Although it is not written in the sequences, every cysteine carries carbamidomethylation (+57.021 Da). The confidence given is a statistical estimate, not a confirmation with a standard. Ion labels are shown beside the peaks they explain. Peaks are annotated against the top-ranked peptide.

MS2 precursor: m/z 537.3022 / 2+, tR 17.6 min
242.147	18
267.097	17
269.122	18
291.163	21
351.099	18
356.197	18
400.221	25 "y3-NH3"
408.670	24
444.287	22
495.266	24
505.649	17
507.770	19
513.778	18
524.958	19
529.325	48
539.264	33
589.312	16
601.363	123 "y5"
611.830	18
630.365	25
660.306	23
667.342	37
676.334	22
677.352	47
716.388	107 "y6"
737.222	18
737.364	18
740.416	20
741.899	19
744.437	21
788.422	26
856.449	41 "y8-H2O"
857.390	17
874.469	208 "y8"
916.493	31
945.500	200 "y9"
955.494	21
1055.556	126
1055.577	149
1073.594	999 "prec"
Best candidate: KASADALIER
Assignment confidence: 0.90
Lower-ranked matches: n/a
PTMs: none
Matched intensity: 63%
Cleavages seen: 4 of 9
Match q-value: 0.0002
Organism: Caulobacter vibrioides

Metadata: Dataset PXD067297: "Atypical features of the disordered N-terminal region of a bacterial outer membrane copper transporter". The material is from Caulobacter vibrioides NA1000. Recorded for this sample: strain: NA1000; medium: PYE. The proteins underwent trypsin digestion. Instrument = timsTOF Pro.